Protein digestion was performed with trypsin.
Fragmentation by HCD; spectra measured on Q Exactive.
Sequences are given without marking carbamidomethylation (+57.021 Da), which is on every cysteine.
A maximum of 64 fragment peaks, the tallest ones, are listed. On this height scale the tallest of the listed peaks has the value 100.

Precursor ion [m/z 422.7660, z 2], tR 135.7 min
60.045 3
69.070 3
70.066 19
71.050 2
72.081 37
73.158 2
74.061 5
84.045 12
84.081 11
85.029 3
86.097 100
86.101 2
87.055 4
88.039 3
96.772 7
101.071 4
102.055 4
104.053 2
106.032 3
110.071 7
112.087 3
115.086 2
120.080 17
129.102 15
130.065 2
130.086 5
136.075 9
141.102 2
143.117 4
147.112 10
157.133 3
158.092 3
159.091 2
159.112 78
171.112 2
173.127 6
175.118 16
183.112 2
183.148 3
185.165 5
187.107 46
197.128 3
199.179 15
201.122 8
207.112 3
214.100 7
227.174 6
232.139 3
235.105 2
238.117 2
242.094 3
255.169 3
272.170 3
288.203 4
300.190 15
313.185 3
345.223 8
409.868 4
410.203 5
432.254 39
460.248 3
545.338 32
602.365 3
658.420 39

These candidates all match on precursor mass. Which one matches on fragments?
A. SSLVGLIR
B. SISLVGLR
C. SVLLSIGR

C fits best. A count of matched b and y ions gives 2 for A, 4 for B and 8 for C.

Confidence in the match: confident
Fragment matches: 60.05 is a1; 72.08 is immonium V; 86.10 is immonium L/I; 112.09 is immonium R-NH3; 143.12 is int(IG-CO); 158.09 is y1-NH3; 159.11 is a2; 171.11 is int(IG); 173.13 is int(LS-CO); 175.12 is y1; 183.11 is int(LS-H2O); 187.11 is b2; 199.18 is int(LL-CO); 201.12 is int(LS); 227.17 is int(LL); 232.14 is y2; 300.19 is b3; 345.22 is y3; 432.25 is y4; 545.34 is y5; 658.42 is y6